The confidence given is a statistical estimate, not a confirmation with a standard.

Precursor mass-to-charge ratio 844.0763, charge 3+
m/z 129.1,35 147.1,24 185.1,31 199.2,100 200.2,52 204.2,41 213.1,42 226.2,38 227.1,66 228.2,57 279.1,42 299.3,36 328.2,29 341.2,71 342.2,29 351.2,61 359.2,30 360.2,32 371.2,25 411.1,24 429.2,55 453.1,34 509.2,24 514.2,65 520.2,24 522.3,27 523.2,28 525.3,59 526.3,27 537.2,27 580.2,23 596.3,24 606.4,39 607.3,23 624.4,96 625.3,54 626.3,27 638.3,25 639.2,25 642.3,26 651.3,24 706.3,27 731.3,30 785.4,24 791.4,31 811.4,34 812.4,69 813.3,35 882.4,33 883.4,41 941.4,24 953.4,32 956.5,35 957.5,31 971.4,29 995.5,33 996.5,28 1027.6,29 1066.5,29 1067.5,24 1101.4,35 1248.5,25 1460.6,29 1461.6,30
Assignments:
y1 147.1
y2 204.2
y3 351.2
y4 514.2
y5 642.3
y7 812.4
y8 941.4
y9 1101.4
y10 1248.5
y12 1460.6
y12^2 731.3
b9 971.4
y1-18 129.1
y5-18 624.4
b4-18 429.2
b13-18^2 706.3
y7 iso1 813.3
y12 iso1 1461.6
Potential peptides:
* (ac)-TTTTPKPTTVPDFC(cam)EGIQYFGK (prob. 99%)
Mods: acetylation on the N-terminus and carbamidomethylation on C14 | Chemical formula: C114H172N26O37S | Monoisotopic mass: 2529.2097 Da | Error: -1.1 ppm | Intensity explained: 31% | Bonds covered: 11 of 21 | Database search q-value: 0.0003 | Protein match: Transketolase, central region (Tery_4645, Q10VV8) | Species: Trichodesmium erythraeum | Order not fixed by the main ion series: T1-T9, P11-D12, G16-I17

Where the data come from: The specimen is from Trichodesmium erythraeum IMS101. Trichodesmium erythraeum IMS101 was grown under replete, iron-limited, phosphorus-limited and Fe/P co-limited conditions. Cell lines had been selected under 380 or 750 ppm CO2 for about 7 years. The study compares label-free proteomes across nutrient and CO2 treatments with three biological replicates each. Experimental condition: strain: IMS101. Cleaved with trypsin. Instrument for these spectra: Orbitrap Fusion. Low-resolution MS/MS; allow 0.5 m/z on fragment masses.